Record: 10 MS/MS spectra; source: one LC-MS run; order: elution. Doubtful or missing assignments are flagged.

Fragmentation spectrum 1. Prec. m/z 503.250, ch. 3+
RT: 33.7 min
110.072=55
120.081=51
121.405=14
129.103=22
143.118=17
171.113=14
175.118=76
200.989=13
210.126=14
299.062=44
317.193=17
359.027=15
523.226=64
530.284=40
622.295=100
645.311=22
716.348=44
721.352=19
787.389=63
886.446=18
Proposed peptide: HEQGAVVAADAHFR (prob. 0.99)
Cleavages seen: 7 of 13
Identified fragments: 175.118 y1; 530.284 y4; 645.311 y5; 716.348 y6; 787.389 y7; 886.446 y8; 523.226 b5; 622.295 b6; 143.118 AV-CO internal; 171.113 AV internal; 110.072 immonium H; 120.081 immonium F

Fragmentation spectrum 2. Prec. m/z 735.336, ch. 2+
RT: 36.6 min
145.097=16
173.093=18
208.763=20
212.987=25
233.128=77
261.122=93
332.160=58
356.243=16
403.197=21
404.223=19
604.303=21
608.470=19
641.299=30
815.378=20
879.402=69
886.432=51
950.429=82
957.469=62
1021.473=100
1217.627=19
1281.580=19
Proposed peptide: STPYAAGM(ox)AAESAAR (prob. 0.90)
Cleavages seen: 6 of 14
Identified fragments: 404.223 y4; 604.303 y6; 879.402 y9; 950.429 y10; 1021.473 y11; 1281.580 y13; 641.299 y13 2+; 886.432 y10-CH4SO; 957.469 y11-CH4SO; 332.160 PYA internal; 403.197 PYAA internal

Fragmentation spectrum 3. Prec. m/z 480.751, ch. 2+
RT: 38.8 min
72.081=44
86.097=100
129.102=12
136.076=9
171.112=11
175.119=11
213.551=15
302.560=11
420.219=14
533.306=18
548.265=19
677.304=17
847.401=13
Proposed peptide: LGLEAAC(cam)AR (prob. 0.99)
Cleavages seen: 5 of 8
Identified fragments: 175.119 y1; 548.265 y5; 677.304 y6; 847.401 y8; 171.112 b2; 86.097 immonium L/I

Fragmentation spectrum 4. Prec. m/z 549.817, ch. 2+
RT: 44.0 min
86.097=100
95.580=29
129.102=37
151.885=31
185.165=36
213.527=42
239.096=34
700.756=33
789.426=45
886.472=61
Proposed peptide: VIPSLTNQAR (prob. 0.60)
Identified fragments: 789.426 y7; 886.472 y8; 185.165 a2; 86.097 immonium L/I

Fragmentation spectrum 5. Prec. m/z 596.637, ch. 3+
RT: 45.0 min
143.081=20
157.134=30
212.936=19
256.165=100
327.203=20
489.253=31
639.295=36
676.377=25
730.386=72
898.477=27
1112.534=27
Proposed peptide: AAIAALTGPQDEAEKM(ox)R (prob. 0.90)
Cleavages seen: 4 of 16
Identified fragments: 639.295 y11 2+; 143.081 b2; 256.165 b3; 327.203 b4; 1112.534 y10-CH4SO

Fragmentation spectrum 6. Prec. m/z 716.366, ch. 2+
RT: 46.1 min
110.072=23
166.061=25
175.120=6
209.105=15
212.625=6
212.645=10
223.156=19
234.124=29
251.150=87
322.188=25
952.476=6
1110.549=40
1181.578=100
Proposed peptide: LHAGTEETFTGIR (prob. 0.90)
Cleavages seen: 4 of 12
Identified fragments: 175.120 y1; 952.476 y8; 1110.549 y10; 1181.578 y11; 251.150 b2; 322.188 b3; 223.156 a2; 209.105 HA internal; 110.072 immonium H

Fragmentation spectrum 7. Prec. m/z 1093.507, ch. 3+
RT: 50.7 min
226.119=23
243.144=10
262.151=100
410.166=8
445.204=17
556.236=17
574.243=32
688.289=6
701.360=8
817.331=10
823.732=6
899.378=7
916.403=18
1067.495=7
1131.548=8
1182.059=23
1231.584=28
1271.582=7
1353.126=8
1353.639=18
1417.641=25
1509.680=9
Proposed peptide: SDNKENEVTEAAAATSETAAGTTQAEPARDSR (prob. 0.90)
Cleavages seen: 9 of 31 | Protein match: Small ribosomal subunit protein uS5 (rpsE, A0A4Y4B1K9)
Identified fragments: 262.151 y2; 701.360 y6; 1231.584 y11; 1131.548 y23 2+; 1182.059 y24 2+; 1353.126 y27 2+; 1417.641 y28 2+; 445.204 b4; 574.243 b5; 688.289 b6; 817.331 b7; 916.403 b8; 1271.582 y12-NH3; 556.236 b5-H2O; 899.378 b8-NH3; 243.144 NK internal

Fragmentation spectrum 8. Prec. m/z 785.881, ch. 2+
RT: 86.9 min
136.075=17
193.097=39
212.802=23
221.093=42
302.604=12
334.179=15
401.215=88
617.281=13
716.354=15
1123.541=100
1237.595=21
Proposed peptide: GYINPYFVTDPER (prob. 0.50) or GYLNPYFVTDPER (prob. 0.50)
These differ only by I and L, which have the same mass.
Identified fragments for the leading candidate: 401.215 y3; 617.281 y5; 716.354 y6; 1123.541 y9; 1237.595 y10; 221.093 b2; 334.179 b3; 193.097 a2; 136.075 immonium Y

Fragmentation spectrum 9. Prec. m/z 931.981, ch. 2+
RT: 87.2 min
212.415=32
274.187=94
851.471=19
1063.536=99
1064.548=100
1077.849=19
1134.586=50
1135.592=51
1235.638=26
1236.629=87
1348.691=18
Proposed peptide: AVGASELTAPDYVSIDVR (prob. 0.90)
Cleavages seen: 6 of 17
Identified fragments: 274.187 y2; 851.471 y7; 1063.536 y9; 1134.586 y10; 1235.638 y11; 1348.691 y12; 1064.548 y9 M+1; 1135.592 y10 M+1

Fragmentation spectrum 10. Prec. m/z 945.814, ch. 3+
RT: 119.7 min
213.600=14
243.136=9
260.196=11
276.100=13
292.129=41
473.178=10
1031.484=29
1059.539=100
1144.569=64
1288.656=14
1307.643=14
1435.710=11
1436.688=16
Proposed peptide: KSTLEVEDEIYQIEVPMEDVVEIK (prob. 0.90)
Cleavages seen: 6 of 23 | Protein match: Transcription termination/antitermination protein NusG (nusG, A0AAJ5SHC6)
Identified fragments: 260.196 y2; 1059.539 y9; 1031.484 b9; 1144.569 b10; 1307.643 b11; 1435.710 b12; 243.136 LE internal; 292.129 YQ internal

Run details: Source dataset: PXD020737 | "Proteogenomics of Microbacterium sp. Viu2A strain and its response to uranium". The origin of the sample is Microbacterium sp. Proteins separated briefly by SDS-PAGE, excised as polyacrylamide bands, trypsin-digested; peptides analysed by nanoLC-MS/MS on a Q Exactive HF with a 180-min gradient. Experimental condition: strain: Viu2A. Peptides were produced with trypsin as the protease. Data acquired on Q Exactive HF.